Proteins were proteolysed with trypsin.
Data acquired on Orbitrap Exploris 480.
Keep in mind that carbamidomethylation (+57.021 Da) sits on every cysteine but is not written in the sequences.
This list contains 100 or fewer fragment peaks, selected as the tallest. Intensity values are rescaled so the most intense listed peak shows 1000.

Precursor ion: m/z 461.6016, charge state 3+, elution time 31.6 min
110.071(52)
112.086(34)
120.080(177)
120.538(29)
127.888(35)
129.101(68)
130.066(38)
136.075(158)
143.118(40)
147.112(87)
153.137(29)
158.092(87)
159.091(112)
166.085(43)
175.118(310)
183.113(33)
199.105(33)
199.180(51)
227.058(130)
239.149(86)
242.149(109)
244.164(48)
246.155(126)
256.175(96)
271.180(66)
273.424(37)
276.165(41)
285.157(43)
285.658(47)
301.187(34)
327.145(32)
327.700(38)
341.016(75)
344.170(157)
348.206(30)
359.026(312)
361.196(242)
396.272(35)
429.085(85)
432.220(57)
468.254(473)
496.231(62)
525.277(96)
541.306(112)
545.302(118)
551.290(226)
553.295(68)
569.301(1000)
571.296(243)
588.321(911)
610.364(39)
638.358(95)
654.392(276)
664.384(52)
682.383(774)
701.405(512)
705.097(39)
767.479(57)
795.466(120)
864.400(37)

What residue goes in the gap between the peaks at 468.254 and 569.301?
The residue mass of threonine (T) is 101.048, which matches the gap of 101.047.

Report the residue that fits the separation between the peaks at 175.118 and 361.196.
With a residue mass of 186.079, tryptophan (W) matches the gap of 186.078.

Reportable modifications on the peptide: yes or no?
None.

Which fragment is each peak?
y1+ +R at 175.12, y2+ +W at 361.20, y4+ +QV at 588.32, y5+ +I at 701.41, b2+ +VR at 256.18, b4+ +PD at 468.25, b5+ +T at 569.30, b5++ at 285.16, b6+ +I at 682.38, b7+ +I at 795.47, y1-NH3+ at 158.09, y2-NH3+ at 344.17, y4-NH3+ at 571.30, b2-NH3+ at 239.15, b2-NH3++ at 120.08, b5-H2O+ at 551.29, a5+ at 541.31, a6+ at 654.39, a7+ at 767.48, internal IQ at 242.15, R-NH3 immonium at 112.09, W immonium at 159.09

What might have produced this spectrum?
- VRPDTIIQVWR - very strong

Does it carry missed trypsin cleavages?
It has none.

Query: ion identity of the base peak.
m/z 569.301: b5+, the first 5 residues (VRPDT), charge 1+.

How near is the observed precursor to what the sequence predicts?
m/z (calc) = 461.6016; error = 0.0 ppm.